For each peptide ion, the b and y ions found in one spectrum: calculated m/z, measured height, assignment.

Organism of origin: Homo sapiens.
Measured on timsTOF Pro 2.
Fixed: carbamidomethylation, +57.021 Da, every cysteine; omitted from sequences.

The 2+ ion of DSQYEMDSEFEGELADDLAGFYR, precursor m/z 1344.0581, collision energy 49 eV
<pre>
338.182(37%) (y2)
485.251(39%) (y3)
494.188(36%) (b4)
542.272(78%) (y4)
613.309(63%) (y5)
623.231(49%) (b5)
754.271(31%) (b6)
841.420(15%) (y7)
869.298(45%) (b7)
956.330(57%) (b8)
956.447(18%) (y8)
1027.484(93%) (y9)
1085.373(33%) (b9)
1140.568(45%) (y10)
1232.441(100%) (b10)
1326.632(43%) (y12)
1361.484(34%) (b11)
1547.548(15%) (b13)
</pre>

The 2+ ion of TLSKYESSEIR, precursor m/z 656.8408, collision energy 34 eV
<pre>
288.203(28%) (y2)
302.171(21%) (b3)
417.246(10%) (y3)
504.278(19%) (y4)
591.310(43%) (y5)
593.329(41%) (b5)
720.352(100%) (y6)
722.372(48%) (b6)
883.416(12%) (y7)
1011.511(27%) (y8)
1025.479(39%) (b9)
1098.543(42%) (y9)
</pre>

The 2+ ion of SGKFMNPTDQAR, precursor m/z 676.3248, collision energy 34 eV
<pre>
374.215(100%) (y3)
420.224(85%) (b4)
489.242(71%) (y4)
551.265(76%) (b5)
665.308(85%) (b6)
687.342(82%) (y6)
801.385(65%) (y7)
932.425(81%) (y8)
1079.494(35%) (y9)
</pre>

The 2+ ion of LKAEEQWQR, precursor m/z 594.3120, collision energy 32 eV
<pre>
242.186(50%) (b2)
303.178(32%) (y2)
313.223(21%) (b3)
489.257(34%) (y3)
571.309(20%) (b5)
617.315(32%) (y4)
699.367(9%) (b6)
746.358(26%) (y5)
875.401(64%) (y6)
885.446(22%) (b7)
946.438(100%) (y7)
1013.505(22%) (b8)
1074.533(33%) (y8)
</pre>

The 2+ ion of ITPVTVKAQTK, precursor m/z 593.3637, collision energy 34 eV
<pre>
248.160(12%) (y2)
376.219(59%) (y3)
411.260(12%) (b4)
447.256(57%) (y4)
575.351(67%) (y5)
674.420(84%) (y6)
775.467(100%) (y7)
810.508(68%) (b8)
874.536(30%) (y8)
971.588(83%) (y9)
1072.636(12%) (y10)
</pre>

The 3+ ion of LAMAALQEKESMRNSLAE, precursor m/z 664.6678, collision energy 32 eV
<pre>
767.880(34%) (y13²⁺)
803.399(59%) (y14²⁺)
820.398(31%) (y7)
830.911(100%) (b15²⁺)
838.917(76%) (y15²⁺)
904.438(70%) (y16²⁺)
907.430(38%) (y8)
939.956(82%) (y17²⁺)
1036.473(14%) (y9)
1164.568(15%) (y10)
1293.610(55%) (y11)
</pre>

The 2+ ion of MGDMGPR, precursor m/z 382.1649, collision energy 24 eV
<pre>
272.172(17%) (y2)
304.096(12%) (b3)
329.193(30%) (y3)
460.234(79%) (y4)
575.261(24%) (y5)
632.282(100%) (y6)
</pre>

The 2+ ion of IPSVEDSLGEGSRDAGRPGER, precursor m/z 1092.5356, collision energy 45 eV
<pre>
526.287(94%) (b5)
614.337(46%) (y5)
671.358(58%) (y6)
742.395(88%) (y7)
1084.516(92%) (b11)
1442.676(100%) (b14)
1513.713(92%) (b15)
1570.734(25%) (b16)
</pre>

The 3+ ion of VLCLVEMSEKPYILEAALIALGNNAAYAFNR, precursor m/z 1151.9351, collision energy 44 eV
<pre>
289.162(42%) (y2)
436.230(72%) (y3)
486.274(47%) (b4)
507.267(63%) (y4)
585.343(22%) (b5)
670.331(100%) (y5)
741.368(57%) (y6)
812.405(35%) (y7)
838.444(98%) (b14²⁺)
926.448(17%) (y8)
938.483(35%) (b16²⁺)
974.002(80%) (b17²⁺)
1030.544(43%) (b18²⁺)
1040.491(38%) (y9)
1087.086(68%) (b19²⁺)
1097.512(53%) (y10)
1122.604(73%) (b20²⁺)
1189.596(80%) (b10)
1210.596(17%) (y11)
1281.633(17%) (y12)
1357.219(17%) (b25²⁺)
1394.718(53%) (y13)
1675.880(20%) (b14)
</pre>

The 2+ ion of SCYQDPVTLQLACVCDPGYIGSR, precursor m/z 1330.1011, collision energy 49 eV
<pre>
319.172(65%) (y3)
432.257(29%) (y4)
654.219(100%) (b5)
749.394(31%) (y7)
864.421(12%) (y8)
1024.452(35%) (y9)
1283.551(64%) (y11)
1305.614(49%) (b11)
1376.651(12%) (b12)
1595.730(45%) (y14)
</pre>

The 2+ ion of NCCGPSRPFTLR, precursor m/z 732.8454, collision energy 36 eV
<pre>
275.081(100%) (b2)
389.251(96%) (y3)
435.112(96%) (b3)
633.372(21%) (y5)
832.319(53%) (b7)
1290.572(19%) (b11)
</pre>

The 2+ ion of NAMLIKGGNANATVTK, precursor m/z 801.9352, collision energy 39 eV
<pre>
248.160(49%) (y2)
317.128(100%) (b3)
347.229(40%) (y3)
430.212(75%) (b4)
448.277(14%) (y4)
519.314(14%) (y5)
543.296(47%) (b5)
633.357(83%) (y6)
704.394(64%) (y7)
728.412(61%) (b7)
785.434(31%) (b8)
818.437(74%) (y8)
875.458(47%) (y9)
932.480(60%) (y10)
1060.575(68%) (y11)
1084.557(71%) (b11)
1155.594(46%) (b12)
1173.659(28%) (y12)
1256.642(28%) (b13)
1286.743(32%) (y13)
1355.710(14%) (b14)
</pre>

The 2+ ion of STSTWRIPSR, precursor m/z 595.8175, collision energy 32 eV
<pre>
359.204(100%) (y3)
472.288(74%) (y4)
563.246(65%) (b5)
719.347(30%) (b6)
814.468(14%) (y6)
832.431(31%) (b7)
1016.516(62%) (b9)
</pre>

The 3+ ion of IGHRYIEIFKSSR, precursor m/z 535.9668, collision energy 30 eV
<pre>
312.677(16%) (y5²⁺)
314.172(33%) (b5²⁺)
349.183(67%) (y3)
435.235(24%) (b7²⁺)
464.273(26%) (b4)
477.278(100%) (y4)
624.346(59%) (y5)
627.336(14%) (b5)
649.864(22%) (y10²⁺)
718.394(18%) (y11²⁺)
737.430(8%) (y6)
740.420(35%) (b6)
746.905(29%) (y12²⁺)
866.473(35%) (y7)
869.463(46%) (b7)
979.557(14%) (y8)
982.547(18%) (b8)
</pre>